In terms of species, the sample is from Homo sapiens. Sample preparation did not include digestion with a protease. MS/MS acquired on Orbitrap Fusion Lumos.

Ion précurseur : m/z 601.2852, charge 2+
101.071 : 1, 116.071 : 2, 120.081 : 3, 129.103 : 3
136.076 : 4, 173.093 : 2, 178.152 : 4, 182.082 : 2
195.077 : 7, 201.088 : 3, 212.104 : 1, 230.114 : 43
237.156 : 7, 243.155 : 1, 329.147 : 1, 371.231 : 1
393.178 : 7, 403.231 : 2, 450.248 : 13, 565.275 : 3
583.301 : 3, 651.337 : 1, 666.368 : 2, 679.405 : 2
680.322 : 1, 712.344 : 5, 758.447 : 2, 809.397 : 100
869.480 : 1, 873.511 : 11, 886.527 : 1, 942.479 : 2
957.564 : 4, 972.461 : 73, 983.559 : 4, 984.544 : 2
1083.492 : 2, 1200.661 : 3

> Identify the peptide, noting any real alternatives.
1. TQYPFDFRGA, probability 0.99

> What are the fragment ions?
101.071 Q immonium | 120.081 F immonium | 136.076 Y immonium | 212.104 b2-H2O | 230.114 b2 | 393.178 b3 | 450.248 y4 | 565.275 y5 | 712.344 y6 | 809.397 y7 | 972.461 y8 | 1083.492 y9-NH3

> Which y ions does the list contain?
y4, y5, y6, y7 and y8.

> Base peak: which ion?
m/z 809.397 is labelled y7, which refers to the last 7 residues (PFDFRGA), charge 1+.

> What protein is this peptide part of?
Ectonucleoside triphosphate diphosphohydrolase 2 (ENTPD2, Q9Y5L3), residues 148 to 157.